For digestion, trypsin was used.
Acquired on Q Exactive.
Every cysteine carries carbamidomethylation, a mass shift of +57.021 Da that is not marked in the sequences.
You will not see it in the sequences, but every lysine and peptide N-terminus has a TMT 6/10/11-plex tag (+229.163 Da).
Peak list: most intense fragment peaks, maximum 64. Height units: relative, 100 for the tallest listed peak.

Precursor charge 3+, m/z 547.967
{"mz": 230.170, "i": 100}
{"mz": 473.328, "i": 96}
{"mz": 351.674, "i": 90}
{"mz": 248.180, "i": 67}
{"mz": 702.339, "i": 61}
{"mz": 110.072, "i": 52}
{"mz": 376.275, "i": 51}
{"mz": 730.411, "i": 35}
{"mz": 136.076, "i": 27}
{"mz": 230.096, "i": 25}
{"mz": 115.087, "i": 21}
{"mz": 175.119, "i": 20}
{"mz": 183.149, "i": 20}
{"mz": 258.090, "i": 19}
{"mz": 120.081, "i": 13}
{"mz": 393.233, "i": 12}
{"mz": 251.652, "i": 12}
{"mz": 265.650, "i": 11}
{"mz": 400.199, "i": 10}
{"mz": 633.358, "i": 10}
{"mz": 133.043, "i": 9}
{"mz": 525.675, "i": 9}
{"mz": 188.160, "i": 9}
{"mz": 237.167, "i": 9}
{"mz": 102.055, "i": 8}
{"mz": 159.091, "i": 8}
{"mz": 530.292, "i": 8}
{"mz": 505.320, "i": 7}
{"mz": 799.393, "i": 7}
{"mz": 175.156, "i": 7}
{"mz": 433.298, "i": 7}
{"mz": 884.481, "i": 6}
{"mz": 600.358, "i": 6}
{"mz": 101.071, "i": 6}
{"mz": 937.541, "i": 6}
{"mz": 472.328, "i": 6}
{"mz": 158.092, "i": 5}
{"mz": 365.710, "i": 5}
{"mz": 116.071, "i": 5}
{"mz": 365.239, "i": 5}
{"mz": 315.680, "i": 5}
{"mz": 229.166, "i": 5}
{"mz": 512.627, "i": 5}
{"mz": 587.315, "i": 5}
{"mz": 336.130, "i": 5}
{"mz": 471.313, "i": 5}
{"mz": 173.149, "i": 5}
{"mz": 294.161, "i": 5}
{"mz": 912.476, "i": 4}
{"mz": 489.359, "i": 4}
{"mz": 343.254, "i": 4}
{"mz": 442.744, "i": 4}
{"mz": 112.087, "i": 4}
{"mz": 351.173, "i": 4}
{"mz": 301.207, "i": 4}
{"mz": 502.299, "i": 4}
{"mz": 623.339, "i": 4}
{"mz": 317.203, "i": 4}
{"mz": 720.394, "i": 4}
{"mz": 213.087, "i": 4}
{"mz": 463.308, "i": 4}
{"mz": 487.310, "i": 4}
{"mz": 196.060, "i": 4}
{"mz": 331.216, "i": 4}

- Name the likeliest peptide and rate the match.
  1. YHGDPIPCPK - almost certain

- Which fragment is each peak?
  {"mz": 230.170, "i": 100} cleaved tag
{"mz": 473.328, "i": 96} y2
{"mz": 351.674, "i": 90} b4++
{"mz": 248.180, "i": 67} ?
{"mz": 702.339, "i": 61} b4
{"mz": 110.072, "i": 52} imm H
{"mz": 376.275, "i": 51} y1
{"mz": 730.411, "i": 35} y4
{"mz": 136.076, "i": 27} imm Y
{"mz": 230.096, "i": 25} internal PC-CO
{"mz": 115.087, "i": 21} ?
{"mz": 175.119, "i": 20} ?
{"mz": 183.149, "i": 20} ?
{"mz": 258.090, "i": 19} internal PC
{"mz": 120.081, "i": 13} ?
{"mz": 393.233, "i": 12} b1
{"mz": 251.652, "i": 12} ?
{"mz": 265.650, "i": 11} b2++
{"mz": 400.199, "i": 10} b5++
{"mz": 633.358, "i": 10} y3
{"mz": 133.043, "i": 9} imm C(cam)
{"mz": 525.675, "i": 9} ?
{"mz": 188.160, "i": 9} ?
{"mz": 237.167, "i": 9} y2++
{"mz": 102.055, "i": 8} ?
{"mz": 159.091, "i": 8} ?
{"mz": 530.292, "i": 8} b2
{"mz": 505.320, "i": 7} ?
{"mz": 799.393, "i": 7} b5
{"mz": 175.156, "i": 7} ?
{"mz": 433.298, "i": 7} ?
{"mz": 884.481, "i": 6} a6
{"mz": 600.358, "i": 6} ?
{"mz": 101.071, "i": 6} ?
{"mz": 937.541, "i": 6} ?
{"mz": 472.328, "i": 6} ?
{"mz": 158.092, "i": 5} ?
{"mz": 365.710, "i": 5} y4++
{"mz": 116.071, "i": 5} ?
{"mz": 365.239, "i": 5} a1
{"mz": 315.680, "i": 5} ?
{"mz": 229.166, "i": 5} ?
{"mz": 512.627, "i": 5} ?
{"mz": 587.315, "i": 5} b3
{"mz": 336.130, "i": 5} ?
{"mz": 471.313, "i": 5} ?
{"mz": 173.149, "i": 5} ?
{"mz": 294.161, "i": 5} b3++
{"mz": 912.476, "i": 4} b6
{"mz": 489.359, "i": 4} ?
{"mz": 343.254, "i": 4} ?
{"mz": 442.744, "i": 4} ?
{"mz": 112.087, "i": 4} ?
{"mz": 351.173, "i": 4} ?
{"mz": 301.207, "i": 4} ?
{"mz": 502.299, "i": 4} a2
{"mz": 623.339, "i": 4} ?
{"mz": 317.203, "i": 4} ?
{"mz": 720.394, "i": 4} ?
{"mz": 213.087, "i": 4} internal DP
{"mz": 463.308, "i": 4} ?
{"mz": 487.310, "i": 4} ?
{"mz": 196.060, "i": 4} ?
{"mz": 331.216, "i": 4} ?